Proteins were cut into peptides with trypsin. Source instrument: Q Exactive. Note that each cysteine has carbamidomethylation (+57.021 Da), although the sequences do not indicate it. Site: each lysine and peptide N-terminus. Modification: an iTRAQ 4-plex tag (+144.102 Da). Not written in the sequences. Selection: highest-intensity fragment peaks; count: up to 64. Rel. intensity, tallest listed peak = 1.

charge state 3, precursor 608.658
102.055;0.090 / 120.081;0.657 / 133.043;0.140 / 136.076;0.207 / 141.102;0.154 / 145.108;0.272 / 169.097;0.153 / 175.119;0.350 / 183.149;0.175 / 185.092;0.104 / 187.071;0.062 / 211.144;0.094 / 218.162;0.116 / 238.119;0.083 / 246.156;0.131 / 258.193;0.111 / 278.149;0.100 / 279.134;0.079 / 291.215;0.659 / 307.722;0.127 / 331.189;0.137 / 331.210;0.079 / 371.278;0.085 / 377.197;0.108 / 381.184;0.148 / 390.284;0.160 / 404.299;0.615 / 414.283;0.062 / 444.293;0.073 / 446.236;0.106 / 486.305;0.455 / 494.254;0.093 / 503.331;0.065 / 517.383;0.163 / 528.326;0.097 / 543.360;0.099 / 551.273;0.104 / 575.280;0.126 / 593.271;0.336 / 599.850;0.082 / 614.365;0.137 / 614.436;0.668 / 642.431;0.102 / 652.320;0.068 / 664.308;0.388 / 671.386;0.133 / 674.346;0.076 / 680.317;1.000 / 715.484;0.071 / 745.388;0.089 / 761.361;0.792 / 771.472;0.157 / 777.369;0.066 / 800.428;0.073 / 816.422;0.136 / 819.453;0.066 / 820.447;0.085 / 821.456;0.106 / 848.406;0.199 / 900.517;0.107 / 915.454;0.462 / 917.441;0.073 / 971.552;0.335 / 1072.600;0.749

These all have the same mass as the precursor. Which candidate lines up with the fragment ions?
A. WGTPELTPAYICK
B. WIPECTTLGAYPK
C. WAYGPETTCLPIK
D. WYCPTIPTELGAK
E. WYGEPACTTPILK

E

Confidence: high
Labelled peaks: 291.215 y1 | 404.299 y2 | 517.383 y3 | 614.436 y4 | 307.722 y4^2 | 715.484 y5 | 331.189 b1 | 494.254 b2 | 551.273 b3 | 680.317 b4 | 777.369 b5 | 848.406 b6 | 652.320 a4 | 102.055 imm(E) | 133.043 imm(C(cam)) | 136.076 imm(Y) | 145.108 intact tag